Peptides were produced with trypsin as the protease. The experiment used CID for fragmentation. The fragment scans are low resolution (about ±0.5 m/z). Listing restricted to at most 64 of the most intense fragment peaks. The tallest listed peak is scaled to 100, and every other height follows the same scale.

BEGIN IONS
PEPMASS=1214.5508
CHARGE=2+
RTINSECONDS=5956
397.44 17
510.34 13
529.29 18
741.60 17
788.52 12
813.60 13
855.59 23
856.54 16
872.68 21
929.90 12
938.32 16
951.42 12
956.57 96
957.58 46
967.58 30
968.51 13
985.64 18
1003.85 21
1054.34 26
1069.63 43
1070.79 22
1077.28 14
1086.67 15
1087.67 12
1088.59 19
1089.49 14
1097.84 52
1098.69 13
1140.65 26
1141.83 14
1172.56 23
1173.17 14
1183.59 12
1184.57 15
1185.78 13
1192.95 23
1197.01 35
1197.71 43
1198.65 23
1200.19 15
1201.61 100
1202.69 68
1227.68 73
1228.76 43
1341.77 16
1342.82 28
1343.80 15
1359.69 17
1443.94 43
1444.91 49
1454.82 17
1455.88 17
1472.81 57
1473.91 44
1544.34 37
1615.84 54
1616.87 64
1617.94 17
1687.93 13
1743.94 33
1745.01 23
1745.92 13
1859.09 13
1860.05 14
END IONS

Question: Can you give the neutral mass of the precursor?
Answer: The neutral mass is 2427.087 Da, from (m/z − 1.00728) × 2.

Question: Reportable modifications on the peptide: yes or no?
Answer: Yes, this peptide carries carbamidomethylation on D8 and carbamidomethylation on C16.

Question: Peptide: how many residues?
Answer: It contains 21 residues.

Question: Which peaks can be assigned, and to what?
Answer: {"397.44": "y3 +SYK", "510.34": "y4 +L", "741.60": "y6 +C(+57.02)A", "855.59": "y7 +N", "956.57": "y8 +T", "1069.63": "y9 +I", "1140.65": "y10 +A", "1227.68": "y11 +S", "1342.82": "y12 +D", "1443.94": "y13 +T", "1615.84": "y14 +D(+57.02)", "1743.94": "y15 +K", "872.68": "y15^2+", "1859.09": "y16 +D", "1003.85": "y17^2+ +F", "1054.34": "y18^2+ +T", "1097.84": "y19^2+ +S", "813.60": "b7", "985.64": "b8 +D(+57.02)", "1086.67": "b9 +T", "1201.61": "b10 +D", "1359.69": "b12 +SA", "1472.81": "b13 +I", "1687.93": "b15 +TN", "1088.59": "y19-H2O^2+", "967.58": "b8-H2O", "1183.59": "b10-H2O", "1184.57": "b10-NH3", "1454.82": "b13-H2O", "856.54": "y7 iso1", "957.58": "y8 iso1", "1070.79": "y9 iso1", "1087.67": "b9 iso1", "1141.83": "y10 iso1", "1202.69": "b10 iso1", "1228.76": "y11 iso1", "1343.80": "y12 iso1", "1473.91": "b13 iso1", "1616.87": "y14 iso1", "1745.01": "y15 iso1", "1860.05": "y16 iso1"}

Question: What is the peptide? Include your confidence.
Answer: SFSTFDKD(+57.02)TDSAITNC(+57.02)ALSYK - good, 85% or anything else - speculative, 15%

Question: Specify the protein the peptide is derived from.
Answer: Tenascin (TNC, P24821), residues 2121 to 2141.

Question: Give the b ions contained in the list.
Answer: b7, b8, b9, b10, b12, b13 and b15.

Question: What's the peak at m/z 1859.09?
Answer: m/z 1859.09 is identified as y16, representing the last 16 residues (DKDTDSAITNCALSYK), charge 1+.

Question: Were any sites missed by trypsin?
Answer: Cleavage did not occur after K7; the total is 1.